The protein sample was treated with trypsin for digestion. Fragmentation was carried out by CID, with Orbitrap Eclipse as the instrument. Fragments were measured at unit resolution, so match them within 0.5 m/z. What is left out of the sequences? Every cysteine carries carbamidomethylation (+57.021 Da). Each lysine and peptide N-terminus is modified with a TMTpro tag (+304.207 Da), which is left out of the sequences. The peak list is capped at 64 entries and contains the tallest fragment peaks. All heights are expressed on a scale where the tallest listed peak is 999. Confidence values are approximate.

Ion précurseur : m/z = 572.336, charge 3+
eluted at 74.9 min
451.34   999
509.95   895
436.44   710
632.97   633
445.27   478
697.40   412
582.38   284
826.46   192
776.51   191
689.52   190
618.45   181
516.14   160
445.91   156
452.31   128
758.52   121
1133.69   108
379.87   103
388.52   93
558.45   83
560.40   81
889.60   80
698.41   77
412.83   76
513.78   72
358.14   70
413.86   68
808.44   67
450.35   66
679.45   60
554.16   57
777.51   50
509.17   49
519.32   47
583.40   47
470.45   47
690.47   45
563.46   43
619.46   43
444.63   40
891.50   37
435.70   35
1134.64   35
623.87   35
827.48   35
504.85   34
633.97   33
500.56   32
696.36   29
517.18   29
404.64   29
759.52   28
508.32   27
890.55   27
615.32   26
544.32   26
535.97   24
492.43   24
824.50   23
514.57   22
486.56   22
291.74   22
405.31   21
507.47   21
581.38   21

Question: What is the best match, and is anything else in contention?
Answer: TLVASLEDMK (prob. 99%)

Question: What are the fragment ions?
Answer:
- y2++, 291.74
- b5-H2O++, 379.87
- b6-H2O++, 436.44
- b6++, 445.27
- y1, 451.34
- y1 iso1, 452.31
- y5++, 470.45
- b7++, 509.95
- y6++, 513.78
- b2, 519.32
- b8-H2O++, 558.45
- y2, 582.38
- y2 iso1, 583.40
- b3, 618.45
- b3 iso1, 619.46
- b9++, 632.97
- y3-H2O, 679.45
- b4, 689.52
- b4 iso1, 690.47
- y3, 697.40
- y3 iso1, 698.41
- b5-H2O, 758.52
- b5-H2O iso1, 759.52
- b5, 776.51
- b5 iso1, 777.51
- y4-H2O, 808.44
- y4, 826.46
- y4 iso1, 827.48
- b6, 889.60
- b6 iso1, 890.55
- b8, 1133.69
- b8 iso1, 1134.64

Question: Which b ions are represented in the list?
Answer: b2, b3, b4, b5, b6, b7, b8 and b9.

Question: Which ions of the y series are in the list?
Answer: y1, y2, y3, y4, y5 and y6.

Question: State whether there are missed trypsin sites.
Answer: None were missed.

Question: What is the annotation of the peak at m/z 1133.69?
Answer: m/z 1133.69 corresponds to b8, i.e. the first 8 residues (TLVASLED), charge 1+.